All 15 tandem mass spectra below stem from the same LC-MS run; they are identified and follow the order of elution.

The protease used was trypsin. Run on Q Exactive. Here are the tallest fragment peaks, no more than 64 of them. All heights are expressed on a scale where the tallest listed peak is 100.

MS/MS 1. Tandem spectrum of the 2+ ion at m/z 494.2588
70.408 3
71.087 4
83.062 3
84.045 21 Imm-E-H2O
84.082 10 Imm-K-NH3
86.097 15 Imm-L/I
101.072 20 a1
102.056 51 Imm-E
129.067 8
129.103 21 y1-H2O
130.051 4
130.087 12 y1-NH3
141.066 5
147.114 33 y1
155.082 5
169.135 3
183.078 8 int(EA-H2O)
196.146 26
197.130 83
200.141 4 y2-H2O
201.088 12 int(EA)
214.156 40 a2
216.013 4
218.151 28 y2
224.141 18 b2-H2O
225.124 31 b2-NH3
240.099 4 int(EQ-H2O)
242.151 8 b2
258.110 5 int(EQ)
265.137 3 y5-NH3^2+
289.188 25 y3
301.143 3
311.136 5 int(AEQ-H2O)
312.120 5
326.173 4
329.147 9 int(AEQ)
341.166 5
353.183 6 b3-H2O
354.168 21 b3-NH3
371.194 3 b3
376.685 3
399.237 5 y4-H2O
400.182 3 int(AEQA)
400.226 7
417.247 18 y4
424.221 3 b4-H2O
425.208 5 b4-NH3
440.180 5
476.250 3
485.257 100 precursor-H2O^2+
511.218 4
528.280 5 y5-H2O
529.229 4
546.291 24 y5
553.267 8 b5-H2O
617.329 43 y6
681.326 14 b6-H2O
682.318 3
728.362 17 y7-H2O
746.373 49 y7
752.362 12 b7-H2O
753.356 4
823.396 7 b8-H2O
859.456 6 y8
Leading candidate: QLEAEQAAK
Probability: 90%
Runners-up: QIEAEQAAK (10%)
Cleavages seen: 8 of 8
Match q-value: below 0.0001
Stretches of unproven order: none

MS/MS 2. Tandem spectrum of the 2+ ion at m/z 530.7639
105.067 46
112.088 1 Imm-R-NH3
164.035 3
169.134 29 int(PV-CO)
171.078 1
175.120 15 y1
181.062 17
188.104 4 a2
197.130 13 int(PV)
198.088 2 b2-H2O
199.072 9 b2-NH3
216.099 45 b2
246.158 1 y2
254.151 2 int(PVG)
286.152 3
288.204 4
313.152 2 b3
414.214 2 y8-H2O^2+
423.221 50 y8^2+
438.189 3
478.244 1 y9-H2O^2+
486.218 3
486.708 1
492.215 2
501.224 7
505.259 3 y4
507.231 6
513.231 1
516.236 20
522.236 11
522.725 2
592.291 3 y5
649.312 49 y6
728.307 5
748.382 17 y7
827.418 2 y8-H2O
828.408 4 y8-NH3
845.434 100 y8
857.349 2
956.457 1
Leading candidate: SQPVGSC[+57.0215]VAR
Probability: 99%
Cleavages seen: 7 of 9
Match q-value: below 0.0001
Stretches of unproven order: S1-Q2, C7-V8

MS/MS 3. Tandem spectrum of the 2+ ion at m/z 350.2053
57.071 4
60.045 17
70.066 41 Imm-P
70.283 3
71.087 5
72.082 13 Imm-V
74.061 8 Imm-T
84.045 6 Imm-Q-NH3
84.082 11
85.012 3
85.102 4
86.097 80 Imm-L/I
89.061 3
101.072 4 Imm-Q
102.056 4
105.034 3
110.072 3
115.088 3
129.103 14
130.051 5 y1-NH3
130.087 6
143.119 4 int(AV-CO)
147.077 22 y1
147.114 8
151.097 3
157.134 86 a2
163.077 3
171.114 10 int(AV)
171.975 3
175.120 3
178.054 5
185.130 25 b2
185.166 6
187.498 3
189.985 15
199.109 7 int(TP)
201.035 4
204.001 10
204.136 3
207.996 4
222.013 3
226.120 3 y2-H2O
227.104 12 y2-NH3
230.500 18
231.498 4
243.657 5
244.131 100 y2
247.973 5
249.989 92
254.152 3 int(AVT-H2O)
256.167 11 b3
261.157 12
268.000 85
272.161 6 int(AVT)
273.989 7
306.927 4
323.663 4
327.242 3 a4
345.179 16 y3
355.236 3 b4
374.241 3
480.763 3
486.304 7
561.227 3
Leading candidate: AIAVTPQ
Probability: 99%
Cleavages seen: 5 of 6
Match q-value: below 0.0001
Stretches of unproven order: A1-I2

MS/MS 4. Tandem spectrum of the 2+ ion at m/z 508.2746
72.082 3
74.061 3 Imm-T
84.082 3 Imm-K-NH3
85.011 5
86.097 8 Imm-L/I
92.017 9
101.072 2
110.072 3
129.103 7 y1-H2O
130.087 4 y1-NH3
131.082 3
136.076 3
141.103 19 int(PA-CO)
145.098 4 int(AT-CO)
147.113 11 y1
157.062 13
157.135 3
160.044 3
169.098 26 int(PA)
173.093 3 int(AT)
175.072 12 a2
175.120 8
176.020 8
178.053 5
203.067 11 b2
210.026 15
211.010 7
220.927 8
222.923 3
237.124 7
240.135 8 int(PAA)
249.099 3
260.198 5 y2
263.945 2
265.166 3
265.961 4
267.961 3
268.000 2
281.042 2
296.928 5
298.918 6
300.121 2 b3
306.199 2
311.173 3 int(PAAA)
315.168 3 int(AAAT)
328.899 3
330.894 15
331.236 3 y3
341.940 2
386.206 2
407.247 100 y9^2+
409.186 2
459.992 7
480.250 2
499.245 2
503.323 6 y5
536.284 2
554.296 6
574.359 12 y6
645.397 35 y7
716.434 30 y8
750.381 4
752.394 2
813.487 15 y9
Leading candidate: SDPAAATAALK
Probability: 99%
Cleavages seen: 8 of 10
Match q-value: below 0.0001
Stretches of unproven order: S1-D2, T7-A8

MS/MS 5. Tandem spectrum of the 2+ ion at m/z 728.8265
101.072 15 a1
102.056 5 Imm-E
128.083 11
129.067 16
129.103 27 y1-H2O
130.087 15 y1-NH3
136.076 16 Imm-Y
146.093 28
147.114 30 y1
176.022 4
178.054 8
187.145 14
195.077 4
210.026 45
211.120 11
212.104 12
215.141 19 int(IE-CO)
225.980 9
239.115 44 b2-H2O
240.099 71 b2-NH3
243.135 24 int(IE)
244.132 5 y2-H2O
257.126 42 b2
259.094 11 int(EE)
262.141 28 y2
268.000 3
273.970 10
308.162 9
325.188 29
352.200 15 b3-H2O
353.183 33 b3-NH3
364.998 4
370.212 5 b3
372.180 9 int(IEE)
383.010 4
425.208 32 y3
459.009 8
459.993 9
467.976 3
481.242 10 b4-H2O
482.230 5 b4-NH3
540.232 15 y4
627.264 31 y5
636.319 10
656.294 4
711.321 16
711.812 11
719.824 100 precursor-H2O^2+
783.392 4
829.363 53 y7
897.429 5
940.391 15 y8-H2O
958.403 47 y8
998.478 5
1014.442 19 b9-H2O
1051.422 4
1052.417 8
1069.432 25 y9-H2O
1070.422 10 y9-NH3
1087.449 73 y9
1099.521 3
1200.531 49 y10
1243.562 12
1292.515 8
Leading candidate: QQIEETTSDYDK
Probability: 99%
Cleavages seen: 9 of 11
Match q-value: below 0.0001
Stretches of unproven order: none

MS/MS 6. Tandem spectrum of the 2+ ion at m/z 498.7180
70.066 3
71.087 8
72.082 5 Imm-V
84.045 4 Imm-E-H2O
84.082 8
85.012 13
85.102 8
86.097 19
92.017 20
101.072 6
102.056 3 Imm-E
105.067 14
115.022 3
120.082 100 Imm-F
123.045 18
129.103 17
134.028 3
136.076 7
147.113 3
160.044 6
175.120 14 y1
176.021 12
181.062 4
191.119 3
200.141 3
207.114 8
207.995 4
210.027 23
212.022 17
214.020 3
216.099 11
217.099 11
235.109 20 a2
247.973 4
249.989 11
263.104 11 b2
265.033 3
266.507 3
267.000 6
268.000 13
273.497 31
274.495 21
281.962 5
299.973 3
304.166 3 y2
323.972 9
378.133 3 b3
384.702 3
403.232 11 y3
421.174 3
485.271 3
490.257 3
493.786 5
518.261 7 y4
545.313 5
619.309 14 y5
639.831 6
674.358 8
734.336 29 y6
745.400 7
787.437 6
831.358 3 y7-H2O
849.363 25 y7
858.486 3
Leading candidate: FDDTDVER
Probability: 99%
Cleavages seen: 7 of 7
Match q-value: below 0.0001
Stretches of unproven order: none

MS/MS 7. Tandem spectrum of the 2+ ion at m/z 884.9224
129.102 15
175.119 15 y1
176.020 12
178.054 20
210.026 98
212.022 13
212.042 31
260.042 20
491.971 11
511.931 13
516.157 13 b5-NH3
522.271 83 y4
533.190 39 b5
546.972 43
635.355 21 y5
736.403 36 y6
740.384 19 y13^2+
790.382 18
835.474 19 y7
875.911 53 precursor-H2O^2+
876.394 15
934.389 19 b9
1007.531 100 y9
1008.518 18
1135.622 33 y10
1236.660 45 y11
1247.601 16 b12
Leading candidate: SSDNETKGDVTLPSYR
Probability: 99%
Cleavages seen: 9 of 15
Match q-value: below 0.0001
Stretches of unproven order: S1-D3, N4-E5, G8-D9, P13-Y15

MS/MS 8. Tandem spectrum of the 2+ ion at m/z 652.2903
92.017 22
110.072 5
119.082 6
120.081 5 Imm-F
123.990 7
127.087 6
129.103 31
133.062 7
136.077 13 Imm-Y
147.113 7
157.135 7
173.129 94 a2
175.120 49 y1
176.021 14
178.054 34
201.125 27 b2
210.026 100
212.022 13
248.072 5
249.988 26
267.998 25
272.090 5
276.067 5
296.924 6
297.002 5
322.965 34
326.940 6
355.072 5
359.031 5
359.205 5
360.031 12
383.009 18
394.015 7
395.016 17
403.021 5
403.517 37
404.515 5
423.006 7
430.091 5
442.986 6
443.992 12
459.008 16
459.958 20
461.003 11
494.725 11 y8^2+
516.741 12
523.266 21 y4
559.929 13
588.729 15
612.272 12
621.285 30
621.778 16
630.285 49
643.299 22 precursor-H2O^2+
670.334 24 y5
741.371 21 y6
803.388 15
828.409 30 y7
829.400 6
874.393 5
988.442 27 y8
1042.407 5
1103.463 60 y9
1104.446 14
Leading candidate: SIDC[+57.0215]SAFGYQR
Probability: 99%
Cleavages seen: 7 of 10
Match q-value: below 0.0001
Stretches of unproven order: S1-I2, G8-Q10

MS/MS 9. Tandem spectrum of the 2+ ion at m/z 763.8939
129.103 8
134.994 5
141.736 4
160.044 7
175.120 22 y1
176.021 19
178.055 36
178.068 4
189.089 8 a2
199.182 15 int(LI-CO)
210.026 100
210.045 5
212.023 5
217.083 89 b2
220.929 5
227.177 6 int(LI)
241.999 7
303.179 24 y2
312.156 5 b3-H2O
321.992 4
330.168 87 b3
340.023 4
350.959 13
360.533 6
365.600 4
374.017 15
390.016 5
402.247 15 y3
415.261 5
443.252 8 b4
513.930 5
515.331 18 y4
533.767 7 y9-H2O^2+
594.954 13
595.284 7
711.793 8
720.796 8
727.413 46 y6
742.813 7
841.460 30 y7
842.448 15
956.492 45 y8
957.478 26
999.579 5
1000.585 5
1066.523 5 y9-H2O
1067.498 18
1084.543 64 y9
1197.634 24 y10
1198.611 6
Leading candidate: SELIQDNPDLVQR
Probability: 99%
Cleavages seen: 10 of 12
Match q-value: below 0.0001
Stretches of unproven order: S1-E2, P8-D9

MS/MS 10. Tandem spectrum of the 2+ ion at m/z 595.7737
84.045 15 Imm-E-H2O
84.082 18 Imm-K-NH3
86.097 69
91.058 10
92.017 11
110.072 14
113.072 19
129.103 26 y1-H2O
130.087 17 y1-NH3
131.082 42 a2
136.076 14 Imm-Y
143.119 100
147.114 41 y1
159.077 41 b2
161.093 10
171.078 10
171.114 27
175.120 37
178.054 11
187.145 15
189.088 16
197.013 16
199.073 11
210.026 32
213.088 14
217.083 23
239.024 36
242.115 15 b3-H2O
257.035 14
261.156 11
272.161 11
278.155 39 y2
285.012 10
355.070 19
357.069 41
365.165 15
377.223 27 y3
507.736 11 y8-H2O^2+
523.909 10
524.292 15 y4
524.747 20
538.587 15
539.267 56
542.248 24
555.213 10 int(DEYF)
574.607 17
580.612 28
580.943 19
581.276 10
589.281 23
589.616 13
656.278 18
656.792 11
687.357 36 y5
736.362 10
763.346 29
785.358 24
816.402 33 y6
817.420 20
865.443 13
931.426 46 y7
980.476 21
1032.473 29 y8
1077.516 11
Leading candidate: ASTDEYFVMK
Probability: 99%
Cleavages seen: 8 of 9
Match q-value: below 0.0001
Stretches of unproven order: A1-S2

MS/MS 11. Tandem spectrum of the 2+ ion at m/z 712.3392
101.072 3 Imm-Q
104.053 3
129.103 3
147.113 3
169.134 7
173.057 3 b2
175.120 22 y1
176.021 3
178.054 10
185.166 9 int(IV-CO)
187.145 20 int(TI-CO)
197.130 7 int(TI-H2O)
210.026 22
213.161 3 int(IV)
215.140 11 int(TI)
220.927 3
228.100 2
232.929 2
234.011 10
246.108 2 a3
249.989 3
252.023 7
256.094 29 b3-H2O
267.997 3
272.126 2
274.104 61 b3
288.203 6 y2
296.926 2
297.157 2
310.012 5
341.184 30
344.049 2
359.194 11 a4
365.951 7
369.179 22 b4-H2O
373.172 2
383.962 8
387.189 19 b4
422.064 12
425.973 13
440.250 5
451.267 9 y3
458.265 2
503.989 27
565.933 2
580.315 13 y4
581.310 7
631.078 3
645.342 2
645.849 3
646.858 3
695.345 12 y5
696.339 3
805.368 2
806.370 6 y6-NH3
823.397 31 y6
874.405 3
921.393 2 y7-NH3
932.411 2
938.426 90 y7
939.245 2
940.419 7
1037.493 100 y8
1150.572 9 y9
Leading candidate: GDTIVDQDEYIR
Probability: 99%
Cleavages seen: 10 of 11
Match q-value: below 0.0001
Stretches of unproven order: G1-D2

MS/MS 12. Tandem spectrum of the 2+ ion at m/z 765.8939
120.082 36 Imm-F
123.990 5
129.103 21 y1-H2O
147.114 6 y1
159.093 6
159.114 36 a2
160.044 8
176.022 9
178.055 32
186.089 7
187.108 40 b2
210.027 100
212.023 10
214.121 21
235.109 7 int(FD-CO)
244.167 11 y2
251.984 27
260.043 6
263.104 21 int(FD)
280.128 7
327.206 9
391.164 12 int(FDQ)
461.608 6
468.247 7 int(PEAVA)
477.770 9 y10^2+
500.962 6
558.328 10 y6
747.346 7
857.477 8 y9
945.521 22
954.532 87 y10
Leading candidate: SVFDQPEAVATAAPK
Probability: 90%
Cleavages seen: 6 of 14
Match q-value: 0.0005
Stretches of unproven order: S1-V2, F3-Q5, E7-V9, A10-A13

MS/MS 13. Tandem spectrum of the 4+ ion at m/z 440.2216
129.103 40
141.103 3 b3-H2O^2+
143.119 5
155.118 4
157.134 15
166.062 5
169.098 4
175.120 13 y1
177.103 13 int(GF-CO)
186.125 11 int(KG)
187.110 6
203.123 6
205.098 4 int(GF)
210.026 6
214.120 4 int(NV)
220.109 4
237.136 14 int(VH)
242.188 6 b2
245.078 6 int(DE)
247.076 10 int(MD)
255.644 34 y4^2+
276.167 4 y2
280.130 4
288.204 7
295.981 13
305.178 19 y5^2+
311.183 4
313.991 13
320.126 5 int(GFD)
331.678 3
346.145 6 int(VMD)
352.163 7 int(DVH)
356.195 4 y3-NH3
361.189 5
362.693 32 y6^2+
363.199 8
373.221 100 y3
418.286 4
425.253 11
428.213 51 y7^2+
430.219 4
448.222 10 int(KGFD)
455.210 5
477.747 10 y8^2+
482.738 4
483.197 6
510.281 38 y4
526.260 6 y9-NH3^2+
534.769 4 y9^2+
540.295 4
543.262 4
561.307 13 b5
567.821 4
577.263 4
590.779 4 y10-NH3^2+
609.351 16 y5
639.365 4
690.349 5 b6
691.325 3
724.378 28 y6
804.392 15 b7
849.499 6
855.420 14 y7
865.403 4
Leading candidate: LKGFDENVMDVHPTR
Probability: 99%
Cleavages seen: 11 of 14
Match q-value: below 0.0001
Stretches of unproven order: L1-K2, G3-D5

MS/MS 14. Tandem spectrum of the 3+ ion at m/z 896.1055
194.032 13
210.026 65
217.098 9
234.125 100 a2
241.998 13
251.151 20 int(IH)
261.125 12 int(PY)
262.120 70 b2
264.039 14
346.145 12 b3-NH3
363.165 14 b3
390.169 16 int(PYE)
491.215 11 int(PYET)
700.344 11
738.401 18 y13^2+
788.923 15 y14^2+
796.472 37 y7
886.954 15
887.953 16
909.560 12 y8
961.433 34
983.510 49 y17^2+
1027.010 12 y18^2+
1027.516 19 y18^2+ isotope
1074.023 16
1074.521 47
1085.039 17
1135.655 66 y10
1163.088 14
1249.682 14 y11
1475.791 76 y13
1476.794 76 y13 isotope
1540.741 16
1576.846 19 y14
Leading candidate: NFTGVDSPYETPENPEIHLQTLGK
Probability: 90%
Cleavages seen: 10 of 23
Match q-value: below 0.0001
Stretches of unproven order: N1-F2, G4-D6, P8-E10, P12-E13, P15-E16, H18-K24

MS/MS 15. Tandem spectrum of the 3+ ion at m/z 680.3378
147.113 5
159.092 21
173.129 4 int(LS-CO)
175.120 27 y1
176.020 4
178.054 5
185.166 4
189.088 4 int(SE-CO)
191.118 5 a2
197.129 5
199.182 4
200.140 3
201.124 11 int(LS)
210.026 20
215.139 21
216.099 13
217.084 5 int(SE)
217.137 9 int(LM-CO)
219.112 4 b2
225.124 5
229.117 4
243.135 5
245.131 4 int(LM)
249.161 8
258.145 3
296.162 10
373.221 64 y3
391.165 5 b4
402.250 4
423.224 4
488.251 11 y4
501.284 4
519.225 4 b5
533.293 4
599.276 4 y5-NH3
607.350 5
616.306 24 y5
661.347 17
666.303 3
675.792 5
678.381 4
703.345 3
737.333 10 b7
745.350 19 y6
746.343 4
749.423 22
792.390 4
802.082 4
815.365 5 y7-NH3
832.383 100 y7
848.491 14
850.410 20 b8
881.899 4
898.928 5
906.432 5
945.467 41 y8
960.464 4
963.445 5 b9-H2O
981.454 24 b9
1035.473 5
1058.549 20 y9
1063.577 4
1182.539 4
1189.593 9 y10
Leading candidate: FAGDQFALMLLSEQDPTR
Probability: 99%
Cleavages seen: 13 of 17
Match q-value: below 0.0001
Stretches of unproven order: F1-A2, G3-D4, F6-A7, P16-T17